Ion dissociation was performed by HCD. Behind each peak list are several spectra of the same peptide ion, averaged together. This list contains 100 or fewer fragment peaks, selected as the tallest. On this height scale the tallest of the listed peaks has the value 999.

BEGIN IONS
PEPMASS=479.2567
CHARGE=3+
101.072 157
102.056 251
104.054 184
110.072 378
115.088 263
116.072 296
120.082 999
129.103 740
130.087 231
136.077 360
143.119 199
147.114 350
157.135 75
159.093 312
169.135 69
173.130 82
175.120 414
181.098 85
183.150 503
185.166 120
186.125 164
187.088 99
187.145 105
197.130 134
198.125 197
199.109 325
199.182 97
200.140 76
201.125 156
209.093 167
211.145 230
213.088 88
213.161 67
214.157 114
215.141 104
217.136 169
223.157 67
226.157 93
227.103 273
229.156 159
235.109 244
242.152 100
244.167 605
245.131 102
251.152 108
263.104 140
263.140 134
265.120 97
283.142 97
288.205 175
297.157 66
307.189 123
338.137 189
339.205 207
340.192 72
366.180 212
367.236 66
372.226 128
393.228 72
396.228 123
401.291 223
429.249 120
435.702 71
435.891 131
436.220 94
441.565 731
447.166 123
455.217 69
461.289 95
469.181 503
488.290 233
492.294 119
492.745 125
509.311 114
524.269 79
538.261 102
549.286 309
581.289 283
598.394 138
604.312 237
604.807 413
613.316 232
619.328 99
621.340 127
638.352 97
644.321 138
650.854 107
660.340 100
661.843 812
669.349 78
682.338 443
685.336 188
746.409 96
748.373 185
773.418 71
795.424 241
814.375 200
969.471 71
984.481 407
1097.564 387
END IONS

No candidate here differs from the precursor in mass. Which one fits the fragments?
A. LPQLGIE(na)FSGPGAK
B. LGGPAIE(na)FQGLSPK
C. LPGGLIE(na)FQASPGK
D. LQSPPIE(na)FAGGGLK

Answer A: LPQLGIE(na)FSGPGAK.

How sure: confident, 99%
Fragment assignments: 147.114 = y1; 372.226 = y4; 429.249 = y5; 814.375 = y8; 984.481 = y10; 492.745 = y10++; 1097.564 = y11; 549.286 = y11++; 613.316 = y12++; 661.843 = y13++; 441.565 = y13+++; 211.145 = b2; 339.205 = b3; 509.311 = b5; 773.418 = b7; 129.103 = y1-H2O; 130.087 = y1-NH3; 200.140 = y2-H2O; 201.125 = y2-NH3; 604.312 = y12-H2O++; 604.807 = y12-NH3++; 183.150 = a2; 283.142 = internal GPGA; 396.228 = internal PQLG; 660.340 = internal PQLGIE(na); 101.072 = imm Q; 120.082 = imm F